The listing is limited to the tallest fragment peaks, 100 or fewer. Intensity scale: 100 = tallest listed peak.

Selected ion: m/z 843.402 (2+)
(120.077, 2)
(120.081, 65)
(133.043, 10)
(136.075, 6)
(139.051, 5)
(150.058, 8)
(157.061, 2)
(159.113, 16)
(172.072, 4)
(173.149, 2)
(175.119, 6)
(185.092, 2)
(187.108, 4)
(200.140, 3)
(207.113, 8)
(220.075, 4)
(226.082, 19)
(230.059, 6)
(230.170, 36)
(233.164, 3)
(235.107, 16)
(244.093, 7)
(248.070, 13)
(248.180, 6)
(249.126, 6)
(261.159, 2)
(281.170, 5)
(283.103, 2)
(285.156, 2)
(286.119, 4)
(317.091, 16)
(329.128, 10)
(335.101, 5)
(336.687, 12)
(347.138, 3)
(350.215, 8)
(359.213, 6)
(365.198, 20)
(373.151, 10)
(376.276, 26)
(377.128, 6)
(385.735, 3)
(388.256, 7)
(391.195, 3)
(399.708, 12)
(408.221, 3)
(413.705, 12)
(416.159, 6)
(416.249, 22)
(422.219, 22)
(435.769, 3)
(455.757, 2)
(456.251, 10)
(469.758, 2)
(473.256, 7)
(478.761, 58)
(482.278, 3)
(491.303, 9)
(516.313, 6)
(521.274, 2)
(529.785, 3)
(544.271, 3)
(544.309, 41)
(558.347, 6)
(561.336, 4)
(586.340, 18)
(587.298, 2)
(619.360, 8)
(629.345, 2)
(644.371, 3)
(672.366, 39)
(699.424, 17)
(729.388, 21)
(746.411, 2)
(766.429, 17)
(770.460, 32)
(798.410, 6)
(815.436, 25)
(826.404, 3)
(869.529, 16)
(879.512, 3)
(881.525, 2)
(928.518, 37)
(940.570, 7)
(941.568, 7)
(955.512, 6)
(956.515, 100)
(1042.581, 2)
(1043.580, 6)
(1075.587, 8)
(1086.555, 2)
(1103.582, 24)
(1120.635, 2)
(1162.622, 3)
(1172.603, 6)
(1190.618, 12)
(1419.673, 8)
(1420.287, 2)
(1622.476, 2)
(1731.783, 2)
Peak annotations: y1 150.06; y2 249.13; b1 416.25; b2 544.31; b3 672.37; b4 729.39; b6 956.52; b7 1103.58; b8 1190.62; b5-NH3 826.40; b7-NH3 1086.56; b8-H2O 1172.60; b10-H2O 1419.67; a1 388.26; a2 516.31; a3 644.37; a6 928.52; a7 1075.59; a8 1162.62; int(GNI) 285.16; int(SC[+57.0215]S-H2O) 317.09; int(C[+57.0215]SV-H2O) 329.13; int(SC[+57.0215]S) 335.10; int(C[+57.0215]SV) 347.14; immonium F 120.08; immonium C(cam) 133.04; whole tag 230.17
Candidates, best first:
  [+229.1629]-WQQGNIFSC[+57.0215]SVM (high)
PTMs: a TMT 6/10/11-plex tag on the N-terminus and carbamidomethylation on C9
Calculated monoisotopic mass: 1684.7904 Da
Cleavages seen: 9 of 11
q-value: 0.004
Protein match: Immunoglobulin heavy constant gamma 3 (IGHG3, P01860)
Residues: 347-358
Protein's organism: Homo sapiens
Peptide ends: one end was not made by the enzyme
Residues the ladder does not order: N5-I6, C9-S10

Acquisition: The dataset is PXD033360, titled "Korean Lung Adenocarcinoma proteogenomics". Taxonomy: Homo sapiens. Digest: trypsin. The mass spectrometer used was Q Exactive, with HCD as the fragmentation method.